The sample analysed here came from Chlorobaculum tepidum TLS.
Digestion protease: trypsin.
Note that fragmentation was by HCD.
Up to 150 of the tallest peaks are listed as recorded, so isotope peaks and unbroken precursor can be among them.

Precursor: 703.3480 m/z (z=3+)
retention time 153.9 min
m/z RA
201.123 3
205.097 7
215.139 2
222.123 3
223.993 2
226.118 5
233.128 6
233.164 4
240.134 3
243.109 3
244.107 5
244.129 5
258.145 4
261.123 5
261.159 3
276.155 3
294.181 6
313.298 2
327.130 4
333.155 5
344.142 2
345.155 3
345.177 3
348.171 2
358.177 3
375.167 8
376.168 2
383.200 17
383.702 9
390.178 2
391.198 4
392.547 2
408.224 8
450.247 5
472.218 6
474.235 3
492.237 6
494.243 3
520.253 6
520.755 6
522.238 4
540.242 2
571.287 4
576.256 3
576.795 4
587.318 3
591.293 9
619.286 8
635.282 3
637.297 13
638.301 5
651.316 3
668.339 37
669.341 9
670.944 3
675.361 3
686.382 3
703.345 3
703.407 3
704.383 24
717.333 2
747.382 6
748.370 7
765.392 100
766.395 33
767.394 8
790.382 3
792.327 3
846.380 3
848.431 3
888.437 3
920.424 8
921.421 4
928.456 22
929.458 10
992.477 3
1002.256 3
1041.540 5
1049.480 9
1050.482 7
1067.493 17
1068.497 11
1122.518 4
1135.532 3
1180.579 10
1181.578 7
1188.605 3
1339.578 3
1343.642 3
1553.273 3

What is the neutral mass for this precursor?
2107.022 Da [(m/z − 1.00728) × 3].

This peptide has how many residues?
Residue count: 17.

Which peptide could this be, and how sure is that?
FGQGWTDKFIYPPYNFK
ID confidence: very high
Alternative assignments: none in contention

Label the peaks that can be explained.
y6 = 765.392, y5 = 668.339, y6 M+1 = 766.395, y7 = 928.456, y6^2+ = 383.200, b9 = 1067.493, b9 M+1 = 1068.497, y7 M+1 = 929.458, b10 = 1180.579, y5 M+1 = 669.341, y6^2+ M+1 = 383.702, b9-18 = 1049.480, b8 = 920.424, int PYN = 375.167, y6 M+2 = 767.394, int PPYNF = 619.286, y3 = 408.224, b9-18 M+1 = 1050.482, y6-17 = 748.370, b10 M+1 = 1181.578, b2 = 205.097, int PPYN = 472.218, int YP-28 = 233.128, y2 = 294.181, b3 = 333.155, int YP = 261.123, y8 = 1041.540, int DK = 244.129, int GW = 244.107, y3-17 = 391.198, b8 M+1 = 921.421, int FI-28 = 233.164, y4 = 571.287, int PYNF = 522.238, y9 = 1188.605, int FI = 261.159, b7 = 792.327, p^3+ = 703.345, y14^2+ = 888.437, int GWT = 345.155, int TDK = 345.177, int YPP = 358.177, int GQG = 243.109, b11 = 1343.642, b5 = 576.256, y5-17 = 651.316, b4 = 390.178, int PYN M+1 = 376.168